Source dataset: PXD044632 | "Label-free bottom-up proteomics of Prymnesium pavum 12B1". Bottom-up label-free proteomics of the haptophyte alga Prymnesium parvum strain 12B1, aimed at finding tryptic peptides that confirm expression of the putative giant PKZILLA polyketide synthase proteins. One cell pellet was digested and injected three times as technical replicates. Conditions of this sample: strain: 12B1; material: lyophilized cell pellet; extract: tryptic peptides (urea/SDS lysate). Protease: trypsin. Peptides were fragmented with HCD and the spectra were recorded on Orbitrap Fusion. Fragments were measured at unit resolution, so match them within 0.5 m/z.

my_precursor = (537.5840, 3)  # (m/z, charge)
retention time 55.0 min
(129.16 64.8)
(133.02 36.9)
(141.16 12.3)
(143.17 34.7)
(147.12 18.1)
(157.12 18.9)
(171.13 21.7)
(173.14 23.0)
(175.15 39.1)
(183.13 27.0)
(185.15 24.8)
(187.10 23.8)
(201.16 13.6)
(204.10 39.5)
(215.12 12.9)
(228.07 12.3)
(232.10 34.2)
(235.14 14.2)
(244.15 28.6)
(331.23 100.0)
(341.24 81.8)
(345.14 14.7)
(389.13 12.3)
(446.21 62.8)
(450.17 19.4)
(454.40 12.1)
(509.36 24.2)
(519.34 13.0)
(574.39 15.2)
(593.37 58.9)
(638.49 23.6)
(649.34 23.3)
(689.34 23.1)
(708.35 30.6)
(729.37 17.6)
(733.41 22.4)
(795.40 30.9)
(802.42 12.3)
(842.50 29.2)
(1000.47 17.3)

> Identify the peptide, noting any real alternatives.
#1 EAVKVEC(cam)SDFDGVR [0.99]

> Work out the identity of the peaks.
y1-H2O = 157.12, a2 = 173.14, y1 = 175.15, b2-H2O = 183.13, b2 = 201.16, y3 = 331.23, y4 = 446.21, b5-H2O = 509.36, b10-H2O^2 = 574.39, y5 = 593.37, y6 = 708.35, y7 = 795.40, b9-H2O = 1000.47

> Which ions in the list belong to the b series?
b2.